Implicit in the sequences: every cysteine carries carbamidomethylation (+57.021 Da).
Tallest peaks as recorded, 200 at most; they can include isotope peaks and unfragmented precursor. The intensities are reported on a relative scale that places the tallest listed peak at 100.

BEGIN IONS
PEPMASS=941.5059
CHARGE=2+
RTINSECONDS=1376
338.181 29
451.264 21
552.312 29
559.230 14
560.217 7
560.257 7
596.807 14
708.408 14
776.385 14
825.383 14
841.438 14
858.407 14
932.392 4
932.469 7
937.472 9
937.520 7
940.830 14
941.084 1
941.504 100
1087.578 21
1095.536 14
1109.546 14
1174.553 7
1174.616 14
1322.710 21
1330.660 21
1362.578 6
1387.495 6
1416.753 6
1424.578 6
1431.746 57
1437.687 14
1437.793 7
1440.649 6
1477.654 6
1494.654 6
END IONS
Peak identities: 1087.58 (y9), 1174.62 (y10), 1431.75 (y13), 841.44 (y15²⁺), 338.18 (b3), 451.26 (b4), 552.31 (b5), 708.41 (b7), 941.50 (p²⁺)
Possible identities: {"SIHITGVSSQEDLNLIR": "strong"}
PTMs: none | Molecular formula: C80H136N24O28 | Theoretical neutral mass: 1880.9956 Da | Mass error: +0.9 ppm | Matched intensity: 53% | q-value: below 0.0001 | Precursor neutral mass: 1880.997 Da | Order not shown by the fragments: S1-I2, G6-V7, S9-R17

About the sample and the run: The sample: organism: Schwanniomyces etchellsii; strain: CECT 11406; material: yeast cells. Enzymatic digestion was performed using trypsin. MS used: TripleTOF 6600+.